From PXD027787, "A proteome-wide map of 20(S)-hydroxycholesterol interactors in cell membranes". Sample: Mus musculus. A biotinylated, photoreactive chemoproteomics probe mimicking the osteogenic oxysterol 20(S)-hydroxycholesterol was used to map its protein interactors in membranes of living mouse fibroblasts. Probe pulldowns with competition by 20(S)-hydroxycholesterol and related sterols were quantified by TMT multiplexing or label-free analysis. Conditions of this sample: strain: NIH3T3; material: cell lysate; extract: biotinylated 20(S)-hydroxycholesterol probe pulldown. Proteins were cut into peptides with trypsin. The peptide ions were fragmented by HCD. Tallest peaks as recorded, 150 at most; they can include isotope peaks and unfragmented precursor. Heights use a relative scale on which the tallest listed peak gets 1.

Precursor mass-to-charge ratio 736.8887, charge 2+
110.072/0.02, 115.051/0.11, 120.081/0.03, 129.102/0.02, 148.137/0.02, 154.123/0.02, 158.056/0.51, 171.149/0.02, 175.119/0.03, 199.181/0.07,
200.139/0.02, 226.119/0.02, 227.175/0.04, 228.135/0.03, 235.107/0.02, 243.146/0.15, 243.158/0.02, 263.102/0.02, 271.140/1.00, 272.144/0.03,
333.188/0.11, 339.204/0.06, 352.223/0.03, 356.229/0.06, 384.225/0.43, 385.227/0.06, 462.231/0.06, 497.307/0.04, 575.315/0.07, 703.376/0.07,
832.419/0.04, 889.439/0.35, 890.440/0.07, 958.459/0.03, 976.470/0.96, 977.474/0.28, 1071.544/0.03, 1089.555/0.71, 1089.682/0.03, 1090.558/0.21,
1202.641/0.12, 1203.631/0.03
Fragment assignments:
ion	m/z
b2	271.140
y9	976.470
y10	1089.555
b1	158.056
b3	384.225
y8	889.439
y9 M+1	977.474
y10 M+1	1090.558
a2	243.146
y11	1202.641
y3	333.188
y8 M+1	890.440
y5	575.315
y6	703.376
int LL-CO	199.181
a3	356.229
y4	462.231
b3 M+1	385.227
int LL	227.175
b4	497.307
y7	832.419
b2 M+1	272.144
y10-H2O	1071.544
y1	175.119
y9-H2O	958.459
Ranked matches:
1. [+43.0058]-NLLLSGEQLEASR	0.90
Modified residues: carbamylation on the N-terminus
Chemical formula: C61H105N19O23
Theoretical neutral mass: 1471.7631 Da
Matched intensity: 91%
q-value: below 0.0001
From protein: Sideroflexin-3 (Sfxn3, Q91V61)
Location: 35-47
Residues whose order the peaks leave open: A11-S12